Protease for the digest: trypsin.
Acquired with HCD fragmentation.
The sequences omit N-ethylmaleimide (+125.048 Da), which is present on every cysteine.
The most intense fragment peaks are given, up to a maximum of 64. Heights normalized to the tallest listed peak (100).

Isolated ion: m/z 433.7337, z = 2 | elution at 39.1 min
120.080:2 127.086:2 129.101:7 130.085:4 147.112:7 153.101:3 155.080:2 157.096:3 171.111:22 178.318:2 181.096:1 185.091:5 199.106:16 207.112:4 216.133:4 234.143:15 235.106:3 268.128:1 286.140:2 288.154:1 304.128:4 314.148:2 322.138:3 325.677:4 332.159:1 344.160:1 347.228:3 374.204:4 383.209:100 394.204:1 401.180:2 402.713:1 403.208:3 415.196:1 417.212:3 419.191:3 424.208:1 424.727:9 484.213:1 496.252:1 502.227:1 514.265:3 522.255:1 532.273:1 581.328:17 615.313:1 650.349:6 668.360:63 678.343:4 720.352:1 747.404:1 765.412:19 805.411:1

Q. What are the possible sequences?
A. TPSFSISK
Assignment confidence: very strong, 99%
Other candidates: none found

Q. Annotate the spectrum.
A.
147.112  y1 +K
234.143  y2 +S
347.228  y3 +I
581.328  y5 +FS
668.360  y6 +S
765.412  y7 +P
383.209  y7^2+
199.106  b2 +TP
286.140  b3 +S
720.352  b7
129.101  y1-H2O
130.085  y1-NH3
216.133  y2-H2O
650.349  y6-H2O
325.677  y6-H2O^2+
747.404  y7-H2O
374.204  y7-H2O^2+
181.096  b2-H2O
268.128  b3-H2O
415.196  b4-H2O
502.227  b5-H2O
615.313  b6-H2O
171.111  a2
424.727  prec-H2O^2+
157.096  internal-PS-CO
185.091  internal-PS
207.112  internal-SF-CO
235.106  internal-SF
288.154  internal-SIS
304.128  internal-SFS-H2O
314.148  internal-PSF-H2O
322.138  internal-SFS
332.159  internal-PSF
419.191  internal-PSFS
532.273  internal-PSFSI
120.080  imm(F)